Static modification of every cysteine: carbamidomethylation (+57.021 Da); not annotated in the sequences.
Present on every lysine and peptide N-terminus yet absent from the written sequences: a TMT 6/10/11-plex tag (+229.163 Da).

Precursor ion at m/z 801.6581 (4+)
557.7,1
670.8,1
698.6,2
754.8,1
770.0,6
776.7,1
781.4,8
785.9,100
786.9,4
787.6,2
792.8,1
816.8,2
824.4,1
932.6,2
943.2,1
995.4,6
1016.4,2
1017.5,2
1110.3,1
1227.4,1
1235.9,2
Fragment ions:
785.9 y23-H2O³⁺
816.8 y15²⁺
1017.5 y19²⁺
Interpretation: M[Oxidation]KPPGGESSNLFGSPEEATPSSRPNR (85%); alternatively MKPP[Oxidation]GGESSNLFGSPEEATPSSRPNR (5%)
Theoretical neutral mass: 3202.6083 Da
Intensity explained: 70%
Backbone bonds with an ion: 2 of 25
Organism: Homo sapiens
Residues the ladder does not order: M1-E7, S8-L11, F12-R26

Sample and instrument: The sample was obtained from Homo sapiens. Sample conditions: fraction: 5. Digest: trypsin. MS2 spectra: CID, acquired on Orbitrap Fusion Lumos. Fragment masses are of low resolution, good to about 0.5 m/z.